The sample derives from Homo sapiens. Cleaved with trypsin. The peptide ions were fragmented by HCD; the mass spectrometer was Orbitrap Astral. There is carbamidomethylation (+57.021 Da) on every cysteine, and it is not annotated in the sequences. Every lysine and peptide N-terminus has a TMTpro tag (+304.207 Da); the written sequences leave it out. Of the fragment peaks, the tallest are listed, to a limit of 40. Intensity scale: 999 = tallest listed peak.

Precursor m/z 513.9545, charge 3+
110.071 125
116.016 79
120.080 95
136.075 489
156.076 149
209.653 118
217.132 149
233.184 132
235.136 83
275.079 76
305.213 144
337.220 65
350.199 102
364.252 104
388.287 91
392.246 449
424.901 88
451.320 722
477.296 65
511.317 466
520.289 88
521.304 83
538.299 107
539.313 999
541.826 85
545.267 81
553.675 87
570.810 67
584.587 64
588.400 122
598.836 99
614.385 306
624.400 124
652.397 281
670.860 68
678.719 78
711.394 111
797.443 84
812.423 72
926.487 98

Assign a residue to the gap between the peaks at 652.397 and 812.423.
The gap equals 160.026 and corresponds to cysteine (C) with carbamidomethylation, which has a residue mass of 160.031.

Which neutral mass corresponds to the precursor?
Multiplying (m/z − 1.00728) by 3 gives a neutral mass of 1538.842 Da.

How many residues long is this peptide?
It has 7 residues.

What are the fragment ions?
[(451.320, "y1"), (614.385, "y2"), (392.246, "b1"), (539.313, "b2"), (652.397, "b3"), (812.423, "b4"), (711.394, "y3-NH3"), (521.304, "b2-H2O"), (364.252, "a1"), (511.317, "a2"), (624.400, "a3"), (275.079, "int(CN)"), (120.080, "imm. F"), (136.075, "imm. Y"), (305.213, "tag ion")]

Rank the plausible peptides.
SFICNYK [99%]

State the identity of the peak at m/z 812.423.
m/z 812.423 = b4; the first 4 residues (SFIC), charge 1+.

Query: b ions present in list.
b1, b2, b3 and b4.